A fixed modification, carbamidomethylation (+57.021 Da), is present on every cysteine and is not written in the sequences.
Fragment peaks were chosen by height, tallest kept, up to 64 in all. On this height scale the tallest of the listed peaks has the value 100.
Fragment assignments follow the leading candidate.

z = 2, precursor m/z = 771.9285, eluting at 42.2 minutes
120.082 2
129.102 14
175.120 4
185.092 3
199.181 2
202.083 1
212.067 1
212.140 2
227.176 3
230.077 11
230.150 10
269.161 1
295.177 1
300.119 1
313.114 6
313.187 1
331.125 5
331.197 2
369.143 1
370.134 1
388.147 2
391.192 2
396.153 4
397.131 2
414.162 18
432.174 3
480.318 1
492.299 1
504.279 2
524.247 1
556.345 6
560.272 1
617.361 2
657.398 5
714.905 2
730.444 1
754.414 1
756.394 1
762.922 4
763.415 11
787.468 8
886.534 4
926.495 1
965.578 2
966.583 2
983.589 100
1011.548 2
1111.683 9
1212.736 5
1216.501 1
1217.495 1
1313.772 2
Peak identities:
m/z 175.120: y1 +R
m/z 391.192: y3 +SE
m/z 504.279: y4 +L
m/z 617.361: y5 +L
m/z 730.444: y6 +L
m/z 787.468: y7 +G
m/z 886.534: y8 +V
m/z 983.589: y9 +P
m/z 492.299: y9++
m/z 1111.683: y10 +K
m/z 556.345: y10++
m/z 1212.736: y11 +T
m/z 1313.772: y12 +T
m/z 657.398: y12++
m/z 714.905: y13++ +D
m/z 230.077: b2 +ND
m/z 331.125: b3 +T
m/z 432.174: b4 +T
m/z 560.272: b5 +K
m/z 756.394: b7 +PV
m/z 926.495: b9 +GL
m/z 965.578: y9-H2O
m/z 212.067: b2-H2O
m/z 313.114: b3-H2O
m/z 414.162: b4-H2O
m/z 202.083: a2
m/z 762.922: prec-H2O++
m/z 763.415: prec-NH3++
m/z 199.181: internal LL-CO
m/z 212.140: internal TK-H2O
m/z 227.176: internal LL
m/z 230.150: internal TK
m/z 313.187: internal TTK-H2O
m/z 331.197: internal TTK
m/z 480.318: internal PVGLL
m/z 966.583: y9-H2O isotope
Matches:
1) NDTTKPVGLLLSER - 0.99
Modifications: none
Precursor error: +0.7 ppm
Cleavages seen: 12 of 13
Protein: BRCA2 and CDKN1A-interacting protein (BCCIP, Q9P287)
Organism: Homo sapiens
Order taken from the database: S12-E13

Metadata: The biological source of the sample is Homo sapiens. Fragmented by HCD.